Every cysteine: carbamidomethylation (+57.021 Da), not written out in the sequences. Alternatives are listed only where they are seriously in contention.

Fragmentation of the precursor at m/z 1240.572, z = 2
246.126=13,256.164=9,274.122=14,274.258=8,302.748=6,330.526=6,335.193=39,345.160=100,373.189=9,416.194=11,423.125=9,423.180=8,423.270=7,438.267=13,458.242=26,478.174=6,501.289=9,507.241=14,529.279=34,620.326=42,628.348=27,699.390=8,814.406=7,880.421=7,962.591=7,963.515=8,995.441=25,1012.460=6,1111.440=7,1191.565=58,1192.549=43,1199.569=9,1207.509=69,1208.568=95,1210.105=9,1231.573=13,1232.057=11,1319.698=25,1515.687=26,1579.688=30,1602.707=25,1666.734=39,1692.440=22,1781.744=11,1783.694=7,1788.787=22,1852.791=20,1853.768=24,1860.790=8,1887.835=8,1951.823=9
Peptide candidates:
1) CLALAVADSPM(ox)KPDEMDLGDSTK | very strong
Calculated mass: 2479.1281 Da
Matched intensity: 65%
Backbone bonds with an ion: 13 of 22
Precursor neutral mass: 2479.129 Da
Residues whose order the peaks leave open: C1-L2, P10-K12, P13-D14, E15-D17, G19-D20, S21-K23
Explained peaks:
246.126=13 = a2,256.164=9 = int. ALA,274.122=14 = b2,274.258=8 = none,302.748=6 = none,330.526=6 = none,335.193=39 = y3,345.160=100 = b3,373.189=9 = int. PM(ox)K,416.194=11 = none,423.125=9 = none,423.180=8 = none,423.270=7 = none,438.267=13 = none,458.242=26 = b4,478.174=6 = none,501.289=9 = a5,507.241=14 = y5,529.279=34 = b5,620.326=42 = y6,628.348=27 = b6,699.390=8 = b7,814.406=7 = b8,880.421=7 = none,962.591=7 = none,963.515=8 = none,995.441=25 = y9,1012.460=6 = none,1111.440=7 = none,1191.565=58 = none,1192.549=43 = none,1199.569=9 = none,1207.509=69 = y11,1208.568=95 = precursor-CH4SO(2+),1210.105=9 = none,1231.573=13 = precursor-H2O(2+),1232.057=11 = precursor-NH3(2+),1319.698=25 = none,1515.687=26 = none,1579.688=30 = y14,1602.707=25 = none,1666.734=39 = y15,1692.440=22 = none,1781.744=11 = y16,1783.694=7 = none,1788.787=22 = y17-CH4SO,1852.791=20 = y17,1853.768=24 = none,1860.790=8 = b17,1887.835=8 = none,1951.823=9 = none

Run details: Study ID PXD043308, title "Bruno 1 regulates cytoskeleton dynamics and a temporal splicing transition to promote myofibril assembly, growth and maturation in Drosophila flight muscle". Derived from Drosophila melanogaster. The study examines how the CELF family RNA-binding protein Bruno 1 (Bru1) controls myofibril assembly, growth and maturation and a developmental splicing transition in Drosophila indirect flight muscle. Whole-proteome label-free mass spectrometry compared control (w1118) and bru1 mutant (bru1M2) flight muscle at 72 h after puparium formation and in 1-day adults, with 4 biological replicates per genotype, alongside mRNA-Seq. Sample details: material: flight muscle. Digestion of the proteins employed trypsin. MS2 spectra: HCD, acquired on Q Exactive HF.